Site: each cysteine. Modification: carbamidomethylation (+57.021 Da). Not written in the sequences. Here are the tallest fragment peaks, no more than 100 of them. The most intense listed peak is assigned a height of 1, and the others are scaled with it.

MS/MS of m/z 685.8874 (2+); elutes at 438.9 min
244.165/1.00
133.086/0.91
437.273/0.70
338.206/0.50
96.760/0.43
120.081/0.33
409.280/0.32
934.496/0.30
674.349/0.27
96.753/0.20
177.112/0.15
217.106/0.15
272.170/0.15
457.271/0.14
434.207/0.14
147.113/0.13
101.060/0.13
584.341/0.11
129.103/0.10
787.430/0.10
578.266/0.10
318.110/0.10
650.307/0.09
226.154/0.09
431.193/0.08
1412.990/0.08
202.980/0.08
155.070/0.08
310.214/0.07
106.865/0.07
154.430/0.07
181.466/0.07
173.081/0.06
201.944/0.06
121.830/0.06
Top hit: (-17.03)-QLLVFIGEMIPK
Certainty: 0.90
Modified residues: cyclisation to pyroglutamate on the N-terminus
Intensity explained: 57%
Bond coverage: 6 of 11
Precursor neutral mass: 1369.760 Da
Order not shown by the fragments: Q1-L3, G7-I10
Peaks accounted for:
147.11: y_1
244.17: y_2
674.35: y_6
787.43: y_7
934.50: y_8
338.21: b_3
437.27: b_4
584.34: b_5
129.10: y_1-H2O
226.15: y_2-H2O
310.21: a_3
409.28: a_4
318.11: internal GEM
431.19: internal IGEM
120.08: imm F

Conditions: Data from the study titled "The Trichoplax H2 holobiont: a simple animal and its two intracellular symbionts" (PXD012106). Organism of origin: Trichoplax sp. H2. Conditions of this sample: material: whole animals. Enzyme: trypsin. Acquisition details: instrument Q Exactive, fragmentation HCD.